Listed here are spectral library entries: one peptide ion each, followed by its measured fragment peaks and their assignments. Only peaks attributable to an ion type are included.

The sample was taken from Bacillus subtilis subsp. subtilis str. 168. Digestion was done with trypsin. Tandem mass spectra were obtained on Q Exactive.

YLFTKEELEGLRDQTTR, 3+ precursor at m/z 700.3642
#1 [1822.93, 100%] (y15)
#2 [2099.08, 53%] (precursor)
#3 [1675.86, 52%] (y14)
#4 [249.16, 33%] (a2)
#5 [1574.82, 31%] (y13)
#6 [1446.72, 28%] (y12)
#7 [136.08, 28%] (Imm-Y)
#8 [277.16, 20%] (b2)
#9 [1936.02, 17%] (y16)
#10 [120.08, 9%] (Imm-F)
#11 [1317.68, 8%] (y11)
#12 [946.51, 6%] (y8)
#13 [505.27, 6%] (y4)
#14 [1804.92, 4%] (y15-H2O)
#15 [1188.64, 4%] (y10)
#16 [902.96, 4%] (y15-H2O++)
#17 [175.12, 3%] (y1)
#18 [230.15, 3%] (int(TK))
#19 [1917.99, 3%] (y16-H2O)
#20 [1428.70, 3%] (y12-H2O)
#21 [903.45, 3%] (b15-H2O++)
#22 [694.36, 2%] (precursor-H2O+++)
#23 [424.22, 2%] (b3)
#24 [829.43, 2%] (y14-H2O++)
#25 [829.92, 2%] (y14-NH3++)
#26 [1075.55, 1%] (y9)
#27 [779.40, 1%] (y13-NH3++)
#28 [620.30, 1%] (y5)
Chance of being right: 99%